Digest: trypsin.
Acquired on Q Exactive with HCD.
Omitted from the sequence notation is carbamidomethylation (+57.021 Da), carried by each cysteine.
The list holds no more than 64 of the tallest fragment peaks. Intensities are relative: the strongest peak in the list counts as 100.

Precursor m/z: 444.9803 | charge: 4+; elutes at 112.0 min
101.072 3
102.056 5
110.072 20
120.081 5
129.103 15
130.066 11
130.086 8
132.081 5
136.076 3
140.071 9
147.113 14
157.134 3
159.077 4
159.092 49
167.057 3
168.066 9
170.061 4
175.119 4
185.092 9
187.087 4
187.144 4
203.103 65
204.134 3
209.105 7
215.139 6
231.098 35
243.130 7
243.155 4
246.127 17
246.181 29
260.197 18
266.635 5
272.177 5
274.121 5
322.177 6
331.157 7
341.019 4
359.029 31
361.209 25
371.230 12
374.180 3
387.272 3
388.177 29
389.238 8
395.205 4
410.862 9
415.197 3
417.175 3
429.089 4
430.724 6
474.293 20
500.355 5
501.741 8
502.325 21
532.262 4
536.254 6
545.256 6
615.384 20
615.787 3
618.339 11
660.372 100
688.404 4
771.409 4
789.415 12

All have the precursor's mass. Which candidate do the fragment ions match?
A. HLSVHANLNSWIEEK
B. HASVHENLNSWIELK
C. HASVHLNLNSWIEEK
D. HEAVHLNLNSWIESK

Choose B, HASVHENLNSWIELK.

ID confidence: high
What each peak is:
imm W 159.092
b7²⁺ 388.177
y4 502.325
imm H 110.072
y2 260.197
y1-H2O 129.103
y1 147.113
y3-H2O 371.230
b9²⁺ 501.741
y1-NH3 130.086
y3 389.238
b2 209.105
b6²⁺ 331.157
b10²⁺ 545.256
b10-H2O²⁺ 536.254
b5²⁺ 266.635
imm E 102.056
y4-NH3²⁺ 243.155
b4 395.205
b5 532.262
y5 688.404